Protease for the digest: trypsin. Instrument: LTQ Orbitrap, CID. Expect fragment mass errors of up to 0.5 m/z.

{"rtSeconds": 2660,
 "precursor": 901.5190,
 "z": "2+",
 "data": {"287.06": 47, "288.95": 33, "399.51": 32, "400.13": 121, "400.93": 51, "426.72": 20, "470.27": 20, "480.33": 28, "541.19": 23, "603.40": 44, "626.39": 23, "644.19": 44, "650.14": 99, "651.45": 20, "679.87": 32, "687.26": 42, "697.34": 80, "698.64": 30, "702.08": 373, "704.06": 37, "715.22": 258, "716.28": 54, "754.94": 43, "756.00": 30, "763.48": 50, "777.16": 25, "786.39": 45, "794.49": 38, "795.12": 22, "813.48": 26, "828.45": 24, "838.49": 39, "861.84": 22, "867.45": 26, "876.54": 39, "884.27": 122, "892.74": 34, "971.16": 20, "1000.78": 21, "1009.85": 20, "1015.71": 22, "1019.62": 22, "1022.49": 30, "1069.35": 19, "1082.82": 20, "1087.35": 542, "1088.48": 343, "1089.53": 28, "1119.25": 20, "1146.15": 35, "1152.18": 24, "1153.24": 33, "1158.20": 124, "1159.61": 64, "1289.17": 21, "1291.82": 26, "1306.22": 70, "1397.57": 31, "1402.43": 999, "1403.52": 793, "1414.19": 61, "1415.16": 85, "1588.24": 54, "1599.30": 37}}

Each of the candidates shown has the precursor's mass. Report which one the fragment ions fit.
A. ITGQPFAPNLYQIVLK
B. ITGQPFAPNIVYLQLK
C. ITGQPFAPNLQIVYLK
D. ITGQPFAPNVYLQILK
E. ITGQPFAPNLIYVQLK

Answer: E (ITGQPFAPNLIYVQLK).

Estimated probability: 0.99
Interpreted peaks:
650.14,y5
763.48,y6
876.54,y7
1087.35,y9
1158.20,y10
1402.43,y12
702.08,y12 2+
400.13,b4
644.19,b6
715.22,b7
470.27,y4-NH3
626.39,b6-H2O
697.34,b7-H2O
795.12,b8-NH3
1022.49,b10-NH3
1397.57,b13-NH3
687.26,a7
716.28,b7 13C
1088.48,y9 13C
1403.52,y12 13C